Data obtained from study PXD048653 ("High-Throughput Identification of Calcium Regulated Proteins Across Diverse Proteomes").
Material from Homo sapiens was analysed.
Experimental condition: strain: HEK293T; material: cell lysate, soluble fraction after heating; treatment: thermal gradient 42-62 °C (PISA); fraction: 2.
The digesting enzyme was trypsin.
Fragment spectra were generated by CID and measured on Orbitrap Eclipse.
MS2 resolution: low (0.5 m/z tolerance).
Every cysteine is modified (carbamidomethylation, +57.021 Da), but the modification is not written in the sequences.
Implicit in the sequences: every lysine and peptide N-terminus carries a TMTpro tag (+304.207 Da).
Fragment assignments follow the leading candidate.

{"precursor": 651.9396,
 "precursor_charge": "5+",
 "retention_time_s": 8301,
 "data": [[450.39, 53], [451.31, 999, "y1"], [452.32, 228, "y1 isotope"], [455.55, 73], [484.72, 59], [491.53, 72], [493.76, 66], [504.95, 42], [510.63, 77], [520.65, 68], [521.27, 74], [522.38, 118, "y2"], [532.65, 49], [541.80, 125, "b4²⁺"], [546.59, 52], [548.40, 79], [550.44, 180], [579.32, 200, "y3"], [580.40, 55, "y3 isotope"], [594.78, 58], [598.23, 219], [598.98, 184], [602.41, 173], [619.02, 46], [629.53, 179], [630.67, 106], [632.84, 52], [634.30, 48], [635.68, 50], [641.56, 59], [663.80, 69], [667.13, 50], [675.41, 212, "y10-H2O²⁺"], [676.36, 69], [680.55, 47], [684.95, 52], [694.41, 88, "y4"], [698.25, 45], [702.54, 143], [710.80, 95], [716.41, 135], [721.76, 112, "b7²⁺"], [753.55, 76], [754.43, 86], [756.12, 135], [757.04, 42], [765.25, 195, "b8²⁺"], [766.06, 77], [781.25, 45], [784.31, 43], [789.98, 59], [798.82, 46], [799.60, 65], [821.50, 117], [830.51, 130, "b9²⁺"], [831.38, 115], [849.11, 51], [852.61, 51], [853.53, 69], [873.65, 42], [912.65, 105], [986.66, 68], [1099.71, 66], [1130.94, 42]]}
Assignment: KLMTIMDSMNDQELDSTDGAK
Certainty: almost certain
PTMs: only the fixed ones | Elemental formula: C118[13C]21H234N28[15N]6O47S3 | Calculated mass: 3254.6654 Da | Error: -1.2 ppm | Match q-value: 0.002 | Precursor neutral mass: 3254.662 Da | Stretches of unproven order: K1-T4, I5-D7, N10-T17